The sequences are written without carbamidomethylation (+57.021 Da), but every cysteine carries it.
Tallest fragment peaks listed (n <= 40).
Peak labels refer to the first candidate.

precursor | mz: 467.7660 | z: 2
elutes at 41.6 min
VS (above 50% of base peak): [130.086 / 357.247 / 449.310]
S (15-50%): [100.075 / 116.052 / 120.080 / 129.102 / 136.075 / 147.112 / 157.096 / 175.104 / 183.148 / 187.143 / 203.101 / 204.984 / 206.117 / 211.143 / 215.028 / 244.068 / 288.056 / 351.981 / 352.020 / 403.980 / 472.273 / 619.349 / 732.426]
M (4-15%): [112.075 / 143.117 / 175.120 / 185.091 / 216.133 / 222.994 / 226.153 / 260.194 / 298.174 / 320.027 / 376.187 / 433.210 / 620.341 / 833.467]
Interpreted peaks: 147.112 -> y1; 260.194 -> y2; 357.247 -> y3; 472.273 -> y4; 619.349 -> y5; 732.426 -> y6; 833.467 -> y7; 203.101 -> b2; 129.102 -> y1-H2O; 130.086 -> y1-NH3; 185.091 -> b2-H2O; 298.174 -> b3-H2O; 175.104 -> a2; 183.148 -> internal-PI-CO; 211.143 -> internal-PI; 376.187 -> internal-IFD; 120.080 -> immonium F
Peptide: TTIFDPIK
Confidence: very strong
Mods: none
Cleavages seen: 7 of 7
Neutral mass: 933.517 Da
Order not fixed by the main ion series: none

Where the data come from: Protease: trypsin. Mass spectrometer used: Q Exactive HF-X.